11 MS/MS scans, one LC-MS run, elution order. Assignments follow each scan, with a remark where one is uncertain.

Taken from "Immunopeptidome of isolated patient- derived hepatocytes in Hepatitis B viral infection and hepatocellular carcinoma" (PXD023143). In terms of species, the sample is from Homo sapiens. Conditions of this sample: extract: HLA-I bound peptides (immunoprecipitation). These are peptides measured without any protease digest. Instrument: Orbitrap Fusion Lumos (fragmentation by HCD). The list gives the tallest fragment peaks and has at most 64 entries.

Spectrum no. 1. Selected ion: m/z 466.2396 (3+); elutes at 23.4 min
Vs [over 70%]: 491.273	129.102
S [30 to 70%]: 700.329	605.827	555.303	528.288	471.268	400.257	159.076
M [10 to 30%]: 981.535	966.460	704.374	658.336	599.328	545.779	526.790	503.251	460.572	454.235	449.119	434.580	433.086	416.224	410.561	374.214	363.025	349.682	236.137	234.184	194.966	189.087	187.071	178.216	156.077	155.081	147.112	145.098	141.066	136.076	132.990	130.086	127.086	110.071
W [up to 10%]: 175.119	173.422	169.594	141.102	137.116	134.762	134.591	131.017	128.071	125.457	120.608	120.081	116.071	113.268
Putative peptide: unidentified

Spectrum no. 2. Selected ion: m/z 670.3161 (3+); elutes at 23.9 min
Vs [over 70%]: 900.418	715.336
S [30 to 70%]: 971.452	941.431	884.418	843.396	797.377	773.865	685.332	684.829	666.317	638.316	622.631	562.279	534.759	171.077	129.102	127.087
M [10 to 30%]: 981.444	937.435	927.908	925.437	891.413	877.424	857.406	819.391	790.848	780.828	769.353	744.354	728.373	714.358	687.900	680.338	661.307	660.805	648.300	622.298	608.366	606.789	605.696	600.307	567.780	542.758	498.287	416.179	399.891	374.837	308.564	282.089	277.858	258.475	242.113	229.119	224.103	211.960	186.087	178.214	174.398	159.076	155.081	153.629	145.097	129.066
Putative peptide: no reliable match

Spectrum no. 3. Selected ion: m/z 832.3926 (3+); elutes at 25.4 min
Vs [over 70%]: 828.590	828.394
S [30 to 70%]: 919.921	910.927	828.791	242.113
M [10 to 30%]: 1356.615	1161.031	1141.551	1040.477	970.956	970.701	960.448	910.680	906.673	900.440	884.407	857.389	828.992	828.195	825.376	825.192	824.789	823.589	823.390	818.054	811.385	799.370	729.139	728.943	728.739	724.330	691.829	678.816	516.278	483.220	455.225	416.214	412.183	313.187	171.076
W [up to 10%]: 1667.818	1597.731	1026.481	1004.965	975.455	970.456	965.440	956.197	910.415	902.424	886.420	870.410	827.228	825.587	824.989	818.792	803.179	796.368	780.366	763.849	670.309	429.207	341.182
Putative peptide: no peptide assigned

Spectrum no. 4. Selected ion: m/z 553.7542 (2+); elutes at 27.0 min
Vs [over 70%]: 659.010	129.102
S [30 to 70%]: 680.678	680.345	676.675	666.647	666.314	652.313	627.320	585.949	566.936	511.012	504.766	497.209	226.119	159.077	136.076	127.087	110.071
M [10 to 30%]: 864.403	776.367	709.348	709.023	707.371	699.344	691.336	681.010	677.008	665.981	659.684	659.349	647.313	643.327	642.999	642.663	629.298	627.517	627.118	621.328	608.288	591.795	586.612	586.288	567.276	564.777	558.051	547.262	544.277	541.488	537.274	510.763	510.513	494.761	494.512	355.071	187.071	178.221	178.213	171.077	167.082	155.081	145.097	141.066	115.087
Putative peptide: unassigned

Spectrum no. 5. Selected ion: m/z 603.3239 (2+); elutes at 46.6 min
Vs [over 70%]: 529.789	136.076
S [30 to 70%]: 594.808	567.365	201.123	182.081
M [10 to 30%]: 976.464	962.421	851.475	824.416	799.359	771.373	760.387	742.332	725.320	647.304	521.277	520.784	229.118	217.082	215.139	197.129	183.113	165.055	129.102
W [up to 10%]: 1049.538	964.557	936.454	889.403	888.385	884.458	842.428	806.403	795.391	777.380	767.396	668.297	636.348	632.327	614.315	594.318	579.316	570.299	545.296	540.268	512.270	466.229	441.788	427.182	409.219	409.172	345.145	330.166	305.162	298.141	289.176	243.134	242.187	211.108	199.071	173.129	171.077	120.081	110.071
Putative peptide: RLNGESNLRF (fairly confident)
PTMs: none | Calculated monoisotopic mass: 1204.6313 Da | Intensity explained: 14% | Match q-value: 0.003 | Protein match: Apolipoprotein B-100 (APOB, P04114) | Order taken from the database: N3-E5, S6-N7
Peak annotations: 120.081 is imm. F, 305.162 is y2-17, 512.270 is b9-17^2, 520.784 is b9^2, 570.299 is b5, 594.318 is precursor-18^2, 594.808 is precursor-17^2, 636.348 is y5, 771.373 is b7, 884.458 is b8, 936.454 is y8, 1049.538 is y9

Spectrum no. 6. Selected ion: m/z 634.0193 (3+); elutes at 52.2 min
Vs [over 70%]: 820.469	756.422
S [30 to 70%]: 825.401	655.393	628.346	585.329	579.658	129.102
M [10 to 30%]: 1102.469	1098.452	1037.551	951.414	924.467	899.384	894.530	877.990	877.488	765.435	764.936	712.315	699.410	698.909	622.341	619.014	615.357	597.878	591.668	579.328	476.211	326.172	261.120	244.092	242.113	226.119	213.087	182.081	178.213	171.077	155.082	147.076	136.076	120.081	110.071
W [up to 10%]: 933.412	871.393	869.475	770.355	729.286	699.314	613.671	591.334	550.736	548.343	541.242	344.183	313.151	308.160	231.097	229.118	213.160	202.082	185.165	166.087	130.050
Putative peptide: FARARIPVIAVDSDKNQ (fairly confident)
PTMs: none | Calculated monoisotopic mass: 1899.0326 Da | Intensity explained: 41% | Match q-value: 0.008 | Protein match: Peroxisomal bifunctional enzyme (EHHADH, Q08426) | Order taken from the database: F1-A10
Peak annotations: 120.081 is imm. F, 130.050 is y1-17, 147.076 is y1, 244.092 is y2-17, 261.120 is y2, 548.343 is b10^2, 585.329 is b5-17, 597.878 is b11^2, 628.346 is precursor-17^3, 655.393 is b12^2, 698.909 is b13^2, 699.410 is b13^2+i, 756.422 is b14^2, 820.469 is b15^2, 877.488 is b16^2, 877.990 is b16^2+i, 894.530 is b8-17
Probable second peptide in the scan: ETIVLKEGSEY [z=2] - 182.081 is y1, 231.097 is b2, 344.183 is b3, 712.315 is y6, 825.401 is y7, 924.467 is y8, 1037.551 is y9

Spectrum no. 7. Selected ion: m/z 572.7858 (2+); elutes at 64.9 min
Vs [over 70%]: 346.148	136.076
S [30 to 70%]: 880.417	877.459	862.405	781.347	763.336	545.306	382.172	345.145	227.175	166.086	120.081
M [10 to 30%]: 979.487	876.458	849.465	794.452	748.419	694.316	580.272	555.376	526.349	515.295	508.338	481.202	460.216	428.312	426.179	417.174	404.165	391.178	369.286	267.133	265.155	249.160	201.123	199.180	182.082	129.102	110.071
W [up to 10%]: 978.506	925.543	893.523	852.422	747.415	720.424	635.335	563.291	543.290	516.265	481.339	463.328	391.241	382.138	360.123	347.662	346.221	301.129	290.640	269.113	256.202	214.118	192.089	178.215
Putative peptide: HEDVVNSVVF (confident)
PTMs: none | Calculated monoisotopic mass: 1143.5560 Da | Intensity explained: 37% | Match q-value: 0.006 | Protein match: F-box/WD repeat-containing protein 5 (FBXW5, Q969U6) | Order taken from the database: H1-D3
Peak annotations: 110.071 is imm. H, 120.081 is imm. F, 166.086 is y1, 265.155 is y2, 290.640 is b5^2, 347.662 is b6^2, 382.138 is b3, 382.172 is b7-18^2, 391.178 is b7^2, 481.202 is b4, 580.272 is b5, 694.316 is b6, 763.336 is b7-18, 781.347 is b7, 852.422 is a8, 862.405 is b8-18, 880.417 is b8, 979.487 is b9

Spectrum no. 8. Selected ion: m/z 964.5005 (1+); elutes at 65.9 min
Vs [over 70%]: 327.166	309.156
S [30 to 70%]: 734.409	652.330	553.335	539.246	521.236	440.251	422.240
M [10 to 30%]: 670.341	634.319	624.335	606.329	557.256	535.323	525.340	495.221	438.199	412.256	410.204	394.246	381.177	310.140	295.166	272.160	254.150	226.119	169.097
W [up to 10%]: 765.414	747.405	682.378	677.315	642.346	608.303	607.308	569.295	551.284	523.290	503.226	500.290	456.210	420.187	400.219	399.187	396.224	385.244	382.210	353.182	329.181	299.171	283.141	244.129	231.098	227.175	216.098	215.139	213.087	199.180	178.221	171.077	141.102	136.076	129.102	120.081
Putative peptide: ETPAGTILY (fairly confident)
PTMs: none | Calculated monoisotopic mass: 963.4913 Da | Intensity explained: 45% | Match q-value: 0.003 | Protein match: Argininosuccinate synthase (ASS1, P00966) | Order taken from the database: E1-T2, P3-A4, L8-Y9
Peak annotations: 136.076 is imm. Y, 226.119 is int PAG, 231.098 is b2, 254.150 is int GTI-18, 272.160 is int GTI, 295.166 is y2, 327.166 is int TPAG, 381.177 is b4-18, 385.244 is int GTIL, 399.187 is b4, 438.199 is b5-18, 440.251 is int PAGTI, 456.210 is b5, 539.246 is b6-18, 553.335 is int PAGTIL, 557.256 is b6, 642.346 is a7, 652.330 is b7-18, 670.341 is b7, 734.409 is y7, 765.414 is b8-18

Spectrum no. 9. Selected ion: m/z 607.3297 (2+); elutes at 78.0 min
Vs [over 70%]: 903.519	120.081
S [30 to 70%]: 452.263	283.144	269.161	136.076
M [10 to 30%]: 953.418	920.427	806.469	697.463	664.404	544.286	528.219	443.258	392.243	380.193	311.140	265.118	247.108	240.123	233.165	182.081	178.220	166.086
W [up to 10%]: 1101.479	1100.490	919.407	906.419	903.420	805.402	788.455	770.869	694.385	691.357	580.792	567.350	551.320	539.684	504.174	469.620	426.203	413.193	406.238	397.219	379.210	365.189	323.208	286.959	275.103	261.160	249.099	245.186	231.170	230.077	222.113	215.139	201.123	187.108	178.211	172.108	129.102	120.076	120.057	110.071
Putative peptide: unidentified

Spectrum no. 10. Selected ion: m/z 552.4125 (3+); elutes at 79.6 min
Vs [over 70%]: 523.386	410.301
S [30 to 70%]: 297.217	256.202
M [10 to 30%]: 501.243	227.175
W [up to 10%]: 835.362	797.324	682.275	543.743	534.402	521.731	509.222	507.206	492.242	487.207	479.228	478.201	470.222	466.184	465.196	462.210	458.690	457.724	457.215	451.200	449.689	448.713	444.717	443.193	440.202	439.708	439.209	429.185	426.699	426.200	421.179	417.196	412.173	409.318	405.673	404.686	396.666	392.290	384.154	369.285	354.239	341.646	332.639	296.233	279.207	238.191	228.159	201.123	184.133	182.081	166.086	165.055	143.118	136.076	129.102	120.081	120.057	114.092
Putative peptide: unassigned

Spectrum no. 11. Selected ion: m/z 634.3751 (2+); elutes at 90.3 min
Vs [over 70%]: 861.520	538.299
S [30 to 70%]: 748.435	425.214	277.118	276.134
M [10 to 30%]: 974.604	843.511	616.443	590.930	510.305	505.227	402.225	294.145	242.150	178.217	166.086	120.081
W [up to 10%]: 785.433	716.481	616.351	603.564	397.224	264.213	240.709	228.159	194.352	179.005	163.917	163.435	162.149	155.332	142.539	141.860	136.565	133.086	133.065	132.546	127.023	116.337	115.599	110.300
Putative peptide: ISSHIPLIIQF (confident)
PTMs: none | Calculated monoisotopic mass: 1266.7336 Da | Intensity explained: 70% | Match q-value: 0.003 | Protein match: Interferon-induced GTP-binding protein Mx1 (MX1, P20591) | Order taken from the database: I1-H4, P6-L7
Peak annotations: 120.081 is imm. F, 166.086 is y1, 242.150 is int IQ, 276.134 is y2-18, 277.118 is y2-17, 294.145 is y2, 425.214 is b4, 510.305 is a5, 538.299 is b5, 748.435 is b7, 843.511 is b8-18, 861.520 is b8, 974.604 is b9